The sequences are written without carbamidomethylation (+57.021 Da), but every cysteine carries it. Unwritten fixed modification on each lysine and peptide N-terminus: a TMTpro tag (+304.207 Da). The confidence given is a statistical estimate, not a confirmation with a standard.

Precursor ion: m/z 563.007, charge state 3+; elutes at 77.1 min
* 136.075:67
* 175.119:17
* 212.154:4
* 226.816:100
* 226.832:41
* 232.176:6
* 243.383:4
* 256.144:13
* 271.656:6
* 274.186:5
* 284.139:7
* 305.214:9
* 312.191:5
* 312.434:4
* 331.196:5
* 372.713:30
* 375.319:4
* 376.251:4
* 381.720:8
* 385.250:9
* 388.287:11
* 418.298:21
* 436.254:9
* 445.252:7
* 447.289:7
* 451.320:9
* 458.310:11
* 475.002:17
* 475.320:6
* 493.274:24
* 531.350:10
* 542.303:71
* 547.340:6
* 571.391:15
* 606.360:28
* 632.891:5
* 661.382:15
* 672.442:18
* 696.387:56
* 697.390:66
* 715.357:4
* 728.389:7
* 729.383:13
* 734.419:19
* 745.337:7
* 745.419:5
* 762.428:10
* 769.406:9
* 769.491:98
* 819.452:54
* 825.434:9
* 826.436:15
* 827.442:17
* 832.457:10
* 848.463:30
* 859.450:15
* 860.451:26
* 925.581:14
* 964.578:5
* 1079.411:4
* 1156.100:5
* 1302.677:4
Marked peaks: 175.12 -> y1; 458.31 -> y4; 571.39 -> y5; 672.44 -> y6; 769.49 -> y7; 385.25 -> y7^2+; 925.58 -> y9; 376.25 -> b1; 447.29 -> b2; 661.38 -> b4; 762.43 -> b5; 819.45 -> b6; 312.19 -> PTL internal; 305.21 -> cleaved tag
Candidate sequences:
- AADVTGVPTLLVAR (high)
Explained intensity: 25%
Backbone bonds with an ion: 10 of 13
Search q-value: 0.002
Observed mass: 1685.999 Da
Specificity: one end was not made by the enzyme
Order not shown by the fragments: D3-V4, L11-A13

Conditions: The protease used was trypsin. Spectrometer: Orbitrap Fusion Lumos.